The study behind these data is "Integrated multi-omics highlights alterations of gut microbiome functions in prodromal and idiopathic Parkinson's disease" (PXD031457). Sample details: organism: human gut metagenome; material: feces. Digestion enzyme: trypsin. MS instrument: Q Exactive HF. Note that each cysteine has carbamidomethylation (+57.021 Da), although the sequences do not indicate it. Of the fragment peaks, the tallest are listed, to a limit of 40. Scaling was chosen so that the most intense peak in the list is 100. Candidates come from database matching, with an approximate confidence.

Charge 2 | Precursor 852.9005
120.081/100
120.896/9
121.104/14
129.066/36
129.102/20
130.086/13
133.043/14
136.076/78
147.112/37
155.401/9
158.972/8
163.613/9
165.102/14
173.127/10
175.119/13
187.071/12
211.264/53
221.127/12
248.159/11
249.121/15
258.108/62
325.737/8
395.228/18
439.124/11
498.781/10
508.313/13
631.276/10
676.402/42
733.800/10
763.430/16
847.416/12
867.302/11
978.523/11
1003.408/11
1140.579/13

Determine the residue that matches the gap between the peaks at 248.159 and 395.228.
The residue mass of phenylalanine (F) is 147.068, which matches the gap of 147.069.

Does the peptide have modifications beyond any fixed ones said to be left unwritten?
The answer is no.

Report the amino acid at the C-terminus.
The residue is lysine (K).

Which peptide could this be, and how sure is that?
AGEFCYDVSPAIFTK
Confidence: very strong

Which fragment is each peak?
120.081  imm(F)
129.066  b2
129.102  y1-H2O
130.086  y1-NH3
133.043  imm(C(cam))
136.076  imm(Y)
147.112  y1
187.071  internal GE
221.127  internal FT-CO
248.159  y2
249.121  internal FT
258.108  b3
395.228  y3
439.124  internal CYD
508.313  y4
676.402  y6
763.430  y7
1140.579  y10

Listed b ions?
b2 and b3.

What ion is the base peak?
The m/z 120.081 peak is imm(F), meaning the immonium ion of phenylalanine.

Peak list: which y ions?
y1, y2, y3, y4, y6, y7 and y10.